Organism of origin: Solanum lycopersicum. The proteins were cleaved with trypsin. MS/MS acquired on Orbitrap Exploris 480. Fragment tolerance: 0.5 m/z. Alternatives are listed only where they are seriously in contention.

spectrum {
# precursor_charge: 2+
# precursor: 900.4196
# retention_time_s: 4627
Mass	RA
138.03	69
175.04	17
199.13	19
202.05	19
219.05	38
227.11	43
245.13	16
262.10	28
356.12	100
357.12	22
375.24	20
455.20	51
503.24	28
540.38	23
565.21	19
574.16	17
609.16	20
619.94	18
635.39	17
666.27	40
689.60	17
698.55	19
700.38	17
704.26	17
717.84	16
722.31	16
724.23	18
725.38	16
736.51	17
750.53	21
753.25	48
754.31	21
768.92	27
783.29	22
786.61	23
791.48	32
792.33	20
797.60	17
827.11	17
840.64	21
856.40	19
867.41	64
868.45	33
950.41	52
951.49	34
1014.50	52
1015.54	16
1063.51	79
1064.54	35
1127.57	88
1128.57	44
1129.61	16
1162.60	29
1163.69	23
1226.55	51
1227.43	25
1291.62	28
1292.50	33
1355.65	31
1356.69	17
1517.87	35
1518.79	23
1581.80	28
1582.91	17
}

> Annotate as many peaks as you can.
175.04 [y1 +R], 262.10 [y2 +S], 375.24 [y3 +I], 503.24 [y4 +Q], 666.27 [y5 +Y], 753.25 [y6 +S], 867.41 [y7 +N], 1014.50 [y8 +M(+15.99)], 1127.57 [y9 +L], 1226.55 [y10 +V], 1355.65 [y11 +E], 1581.80 [y13 +PE], 791.48 [y13++], 219.05 [b2 +AM(+15.99)], 574.16 [b5 +PEE], 245.13 [y2-NH3], 202.05 [b2-NH3], 754.31 [y6 iso1], 868.45 [y7 iso1], 1015.54 [y8 iso1], 1128.57 [y9 iso1], 1227.43 [y10 iso1], 1356.69 [y11 iso1], 1582.91 [y13 iso1]

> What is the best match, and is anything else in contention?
{"AM(+15.99)PEEVLM(+15.99)NSYQISR": "secure"}

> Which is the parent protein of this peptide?
Uncharacterized protein (A0A3Q7FEY7), residues 1374 to 1388; the same sequence is also encoded elsewhere (other genes: 1).

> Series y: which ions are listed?
y1, y2, y3, y4, y5, y6, y7, y8, y9, y10, y11 and y13.

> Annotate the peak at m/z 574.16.
m/z 574.16 corresponds to b5, i.e. the first 5 residues (AMPEE), charge 1+.